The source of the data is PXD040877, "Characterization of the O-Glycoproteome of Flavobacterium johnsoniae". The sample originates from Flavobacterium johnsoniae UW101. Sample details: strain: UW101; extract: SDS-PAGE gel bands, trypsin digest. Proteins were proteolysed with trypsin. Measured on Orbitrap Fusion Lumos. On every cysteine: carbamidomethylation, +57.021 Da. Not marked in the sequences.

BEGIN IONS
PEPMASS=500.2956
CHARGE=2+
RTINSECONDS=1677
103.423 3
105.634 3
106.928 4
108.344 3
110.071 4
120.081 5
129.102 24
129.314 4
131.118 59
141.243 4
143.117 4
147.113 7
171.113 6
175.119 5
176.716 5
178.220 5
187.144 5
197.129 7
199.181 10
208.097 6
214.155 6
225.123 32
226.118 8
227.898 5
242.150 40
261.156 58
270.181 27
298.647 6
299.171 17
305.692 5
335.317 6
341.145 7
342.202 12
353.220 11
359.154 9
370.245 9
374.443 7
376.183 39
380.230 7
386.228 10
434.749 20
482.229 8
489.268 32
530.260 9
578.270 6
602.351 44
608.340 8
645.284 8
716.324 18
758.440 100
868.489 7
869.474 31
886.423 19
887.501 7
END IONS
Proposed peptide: LQGVLLDNK
Certainty: 0.99
Also possible: -
Modifications: none
Elemental formula: C44H78N12O14
Monoisotopic mass: 998.5760 Da
Precursor error: +0.6 ppm
Matched intensity: 63%
Bond coverage: 7 of 8
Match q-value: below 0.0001
Organism: Flavobacterium johnsoniae
Neutral mass: 998.577 Da
Peak identities:
129.102  y1-H2O
147.113  y1
214.155  a2
225.123  b2-NH3
242.150  b2
261.156  y2
270.181  GVL internal
299.171  b3
342.202  LLD internal
359.154  y3-NH3
376.183  y3
380.230  b4-H2O
434.749  y8-H2O(2+)
489.268  y4
602.351  y5
758.440  y7
868.489  y8-H2O
869.474  y8-NH3